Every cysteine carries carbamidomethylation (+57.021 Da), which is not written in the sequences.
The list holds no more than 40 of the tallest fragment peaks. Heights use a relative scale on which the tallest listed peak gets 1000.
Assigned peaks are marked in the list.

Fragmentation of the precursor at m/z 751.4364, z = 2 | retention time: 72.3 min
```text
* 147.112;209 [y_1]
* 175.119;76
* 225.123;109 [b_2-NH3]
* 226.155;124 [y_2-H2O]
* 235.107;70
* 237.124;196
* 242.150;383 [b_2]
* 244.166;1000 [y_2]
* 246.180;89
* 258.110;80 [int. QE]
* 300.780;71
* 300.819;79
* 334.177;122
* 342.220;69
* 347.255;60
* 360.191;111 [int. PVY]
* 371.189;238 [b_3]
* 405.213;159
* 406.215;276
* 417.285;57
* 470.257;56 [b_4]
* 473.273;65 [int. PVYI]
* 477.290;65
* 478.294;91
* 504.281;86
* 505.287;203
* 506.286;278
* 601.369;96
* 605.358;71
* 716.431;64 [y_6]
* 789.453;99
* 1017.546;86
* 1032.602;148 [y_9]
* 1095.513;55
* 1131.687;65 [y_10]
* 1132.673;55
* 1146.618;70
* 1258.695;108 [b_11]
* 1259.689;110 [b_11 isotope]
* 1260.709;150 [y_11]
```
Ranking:
  LQEVSTKPVYIPK: 99%
Mods: none | Chemical formula: C70H116N16O20 | Calculated monoisotopic mass: 1500.8552 Da | Precursor mass error: +2.0 ppm | Explained intensity: 54% | Backbone bonds with an ion: 6 of 12 | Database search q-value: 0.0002 | From protein: E3 ubiquitin/ISG15 ligase TRIM25 (Trim25, Q6P7B3) | Location: 313-325 | Measured neutral mass: 1500.858 Da | Residues whose order the peaks leave open: L1-Q2, S5-K7, P8-I11

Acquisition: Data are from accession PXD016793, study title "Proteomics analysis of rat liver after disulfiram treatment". In terms of species, the sample is from Rattus norvegicus. Conditions of this sample: strain: Sprague-Dawley; material: liver; treatment: disulfiram; dose: 100 mg/kg body weight; medium: standard diet; time: 12 weeks. Enzyme: trypsin. Instrument = Q Exactive; fragmentation = HCD.